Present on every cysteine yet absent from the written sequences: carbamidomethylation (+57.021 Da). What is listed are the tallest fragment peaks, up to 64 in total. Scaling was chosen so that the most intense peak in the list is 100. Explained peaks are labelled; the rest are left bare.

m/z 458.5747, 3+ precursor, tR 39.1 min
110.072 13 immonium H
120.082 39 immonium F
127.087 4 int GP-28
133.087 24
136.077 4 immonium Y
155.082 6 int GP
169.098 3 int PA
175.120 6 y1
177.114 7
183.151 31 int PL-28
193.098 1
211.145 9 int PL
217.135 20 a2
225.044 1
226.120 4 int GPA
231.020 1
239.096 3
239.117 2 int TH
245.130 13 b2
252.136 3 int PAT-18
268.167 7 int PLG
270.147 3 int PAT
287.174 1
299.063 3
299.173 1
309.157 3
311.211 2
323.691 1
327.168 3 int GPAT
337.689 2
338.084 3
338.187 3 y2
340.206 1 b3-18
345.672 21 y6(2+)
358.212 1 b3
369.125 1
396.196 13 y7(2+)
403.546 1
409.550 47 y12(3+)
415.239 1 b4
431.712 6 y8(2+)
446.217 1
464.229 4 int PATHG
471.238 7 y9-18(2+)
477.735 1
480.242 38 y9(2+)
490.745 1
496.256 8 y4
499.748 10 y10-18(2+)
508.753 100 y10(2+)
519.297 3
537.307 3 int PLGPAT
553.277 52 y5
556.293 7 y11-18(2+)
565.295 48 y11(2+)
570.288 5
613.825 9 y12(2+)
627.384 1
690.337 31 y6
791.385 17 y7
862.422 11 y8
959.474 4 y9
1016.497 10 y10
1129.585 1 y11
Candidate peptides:
- FPLGPATHGGTYR (near certain)
Modified residues: none; Elemental formula: C63H92N18O17; Calculated monoisotopic mass: 1372.6888 Da; Bonds covered: 11 of 12; Measured neutral mass: 1372.702 Da; Residues whose order the peaks leave open: G10-T11

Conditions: Sample source (organism): Homo sapiens. Fragmentation mode: HCD.